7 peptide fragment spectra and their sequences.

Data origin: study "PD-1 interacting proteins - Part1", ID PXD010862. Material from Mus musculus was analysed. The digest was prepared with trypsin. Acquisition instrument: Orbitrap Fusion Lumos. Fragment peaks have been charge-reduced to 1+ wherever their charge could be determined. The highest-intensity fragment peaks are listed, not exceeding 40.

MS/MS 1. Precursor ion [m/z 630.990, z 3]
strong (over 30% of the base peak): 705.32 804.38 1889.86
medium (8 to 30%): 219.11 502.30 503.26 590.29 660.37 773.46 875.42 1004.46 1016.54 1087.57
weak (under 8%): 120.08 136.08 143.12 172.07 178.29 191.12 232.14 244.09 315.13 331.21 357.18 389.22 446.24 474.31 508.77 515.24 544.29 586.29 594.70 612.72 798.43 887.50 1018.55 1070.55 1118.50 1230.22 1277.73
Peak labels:
- 705.32: y(7)
- 804.38: y(8)
- 590.29: y(6)
- 503.26: y(5)
- 1016.54: b(10)
- 875.42: y(9)
- 502.30: b(5)
- 219.11: b(2)
- 773.46: b(8)
- 1087.57: b(11)
- 1004.46: y(10)
- 660.37: b(7)
- 331.21: y(3)
- 389.22: b(4)
- 120.08: F immonium
- 474.31: a(5)
- 244.09: internal NE
- 315.13: internal NEA
- 1118.50: y(11)
- 887.50: b(9)
- 191.12: a(2)
- 446.24: y(4)
- 1070.55: b(11)-NH3
- 232.14: y(2)
- 357.18: internal INE
What it could be:
1) FALGISAINEAVDSGDVGR: confident

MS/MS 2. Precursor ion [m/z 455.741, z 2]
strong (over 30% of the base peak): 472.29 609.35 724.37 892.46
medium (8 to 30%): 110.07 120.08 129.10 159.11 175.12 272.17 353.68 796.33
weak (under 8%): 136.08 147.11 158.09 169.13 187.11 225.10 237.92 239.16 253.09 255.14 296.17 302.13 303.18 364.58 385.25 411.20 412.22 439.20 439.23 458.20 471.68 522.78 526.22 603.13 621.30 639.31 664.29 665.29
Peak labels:
- 724.37: y(6)
- 609.35: y(5)
- 472.29: y(4)
- 159.11: a(2)
- 272.17: y(2)
- 353.68: y(6)-H2O++
- 175.12: y(1)
- 110.07: H immonium
- 187.11: b(2)
- 621.30: b(6)-H2O
- 385.25: y(3)
- 255.14: y(2)-NH3
- 253.09: internal DH
- 296.17: y(5)-H2O++
- 412.22: y(7)++
- 439.20: b(4)
- 526.22: b(5)
- 411.20: a(4)
- 302.13: b(3)
- 225.10: internal HS
- 639.31: b(6)
- 158.09: y(1)-NH3
What it could be:
1) SVDHSIPR: confident

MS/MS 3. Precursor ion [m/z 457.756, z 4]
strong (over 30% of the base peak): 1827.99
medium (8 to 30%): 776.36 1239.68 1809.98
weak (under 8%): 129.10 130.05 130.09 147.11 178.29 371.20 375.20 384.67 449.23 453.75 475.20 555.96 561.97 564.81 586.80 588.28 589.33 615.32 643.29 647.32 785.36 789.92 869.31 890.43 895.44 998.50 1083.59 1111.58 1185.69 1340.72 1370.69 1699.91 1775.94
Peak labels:
- 1827.99: p
- 1239.68: b(12)
- 129.10: y(1)-H2O
- 1083.59: b(10)
- 589.33: y(5)
- 1699.91: y(16)
- 147.11: y(1)
- 1185.69: y(11)
- 130.09: y(1)-NH3
What it could be:
1) KDPSKSILDVGVEEAIK: fairly confident

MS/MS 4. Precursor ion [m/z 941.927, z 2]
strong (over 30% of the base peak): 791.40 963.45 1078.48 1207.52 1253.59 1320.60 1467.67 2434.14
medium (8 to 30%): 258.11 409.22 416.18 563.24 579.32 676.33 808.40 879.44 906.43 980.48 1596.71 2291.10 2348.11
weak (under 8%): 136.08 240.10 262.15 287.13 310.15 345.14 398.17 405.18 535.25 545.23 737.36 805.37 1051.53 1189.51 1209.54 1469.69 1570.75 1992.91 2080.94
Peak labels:
- 791.40: y(7)
- 1207.52: y(11)
- 1320.60: y(12)
- 1078.48: y(10)
- 1467.67: y(13)
- 963.45: y(9)
- 416.18: b(4)
- 579.32: y(5)
- 258.11: internal QE
- 1596.71: y(14)
- 563.24: b(5)
- 676.33: b(6)
- 906.43: y(8)
- 409.22: y(3)
- 262.15: y(2)
- 287.13: b(3)
- 405.18: internal QEF
- 398.17: b(4)-H2O
- 345.14: internal SQE
- 805.37: b(7)
- 240.10: internal QE-H2O
- 535.25: a(5)
- 545.23: b(5)-H2O
What it could be:
1) ASQEFLEDGDPDGLFSR: confident

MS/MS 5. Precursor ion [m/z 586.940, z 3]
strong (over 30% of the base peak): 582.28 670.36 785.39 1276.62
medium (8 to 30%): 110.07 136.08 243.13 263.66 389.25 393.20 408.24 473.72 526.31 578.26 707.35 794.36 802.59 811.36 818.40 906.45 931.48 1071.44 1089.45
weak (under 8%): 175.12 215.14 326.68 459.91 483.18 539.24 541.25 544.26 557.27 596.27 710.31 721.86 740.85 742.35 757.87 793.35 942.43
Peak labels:
- 670.36: y(6)
- 785.39: y(7)
- 1276.62: y(11)
- 582.28: y(10)++
- 136.08: Y immonium
- 526.31: y(4)
- 110.07: H immonium
- 707.35: y(12)++
- 263.66: y(4)++
- 389.25: y(3)
- 1089.45: b(9)
- 578.26: b(5)-H2O
- 393.20: y(7)++
- 811.36: b(7)
- 1071.44: b(9)-H2O
- 757.87: y(13)++
- 483.18: b(4)
- 326.68: y(6)-H2O++
- 596.27: b(5)
- 175.12: y(1)
- 710.31: b(6)
- 793.35: b(7)-H2O
- 215.14: internal TL
What it could be:
1) EDTHLNTYDGSHTLR: confident

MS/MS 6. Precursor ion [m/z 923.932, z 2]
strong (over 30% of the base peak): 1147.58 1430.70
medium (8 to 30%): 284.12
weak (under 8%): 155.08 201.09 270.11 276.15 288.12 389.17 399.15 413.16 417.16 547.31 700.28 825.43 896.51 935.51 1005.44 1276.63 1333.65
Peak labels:
- 1430.70: y(14)
- 1147.58: y(11)
- 284.12: internal EPG
- 935.51: y(9)
- 700.28: b(7)
- 288.12: b(3)
- 1333.65: y(13)
- 201.09: internal AE
- 417.16: b(4)
- 270.11: b(3)-H2O
- 547.31: y(5)
- 399.15: b(4)-H2O
- 155.08: internal PG
- 276.15: y(2)
- 413.16: internal EPGE
- 1276.63: y(12)
- 389.17: a(4)
What it could be:
1) ESAEPGEPDSSTLSLAEK: fairly confident

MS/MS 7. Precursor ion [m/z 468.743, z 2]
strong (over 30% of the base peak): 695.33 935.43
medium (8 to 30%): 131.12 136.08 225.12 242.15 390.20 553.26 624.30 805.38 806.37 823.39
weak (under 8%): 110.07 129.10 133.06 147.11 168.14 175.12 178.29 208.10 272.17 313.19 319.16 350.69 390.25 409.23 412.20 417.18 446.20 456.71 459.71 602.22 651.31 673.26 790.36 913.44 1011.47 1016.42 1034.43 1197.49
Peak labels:
- 695.33: y(7)
- 242.15: b(2)
- 806.37: y(8)-NH3
- 624.30: y(6)
- 136.08: Y immonium
- 805.38: y(8)-H2O
- 823.39: y(8)
- 225.12: b(2)-NH3
- 553.26: y(5)
- 390.20: y(4)
- 129.10: y(1)-H2O
- 319.16: y(3)
- 313.19: b(3)
- 412.20: y(8)++
- 147.11: y(1)
What it could be:
1) LQAAYAGDK: confident